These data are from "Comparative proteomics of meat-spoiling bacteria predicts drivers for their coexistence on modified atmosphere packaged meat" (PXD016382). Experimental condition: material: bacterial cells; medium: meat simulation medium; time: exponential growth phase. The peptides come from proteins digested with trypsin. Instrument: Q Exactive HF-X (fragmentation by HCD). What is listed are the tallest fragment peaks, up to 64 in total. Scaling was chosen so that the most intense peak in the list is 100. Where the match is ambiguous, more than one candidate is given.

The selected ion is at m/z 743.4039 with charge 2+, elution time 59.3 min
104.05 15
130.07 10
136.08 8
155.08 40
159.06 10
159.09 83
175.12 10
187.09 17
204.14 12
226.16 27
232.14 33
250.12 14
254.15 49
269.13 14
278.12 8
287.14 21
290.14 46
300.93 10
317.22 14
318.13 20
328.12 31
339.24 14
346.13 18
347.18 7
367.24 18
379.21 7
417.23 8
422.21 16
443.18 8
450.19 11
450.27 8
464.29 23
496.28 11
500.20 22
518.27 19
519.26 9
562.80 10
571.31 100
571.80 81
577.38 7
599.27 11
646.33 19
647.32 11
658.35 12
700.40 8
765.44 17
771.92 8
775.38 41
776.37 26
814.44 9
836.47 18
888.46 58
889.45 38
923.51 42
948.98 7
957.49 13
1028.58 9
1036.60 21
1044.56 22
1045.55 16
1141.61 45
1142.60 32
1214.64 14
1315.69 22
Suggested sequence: no reliable match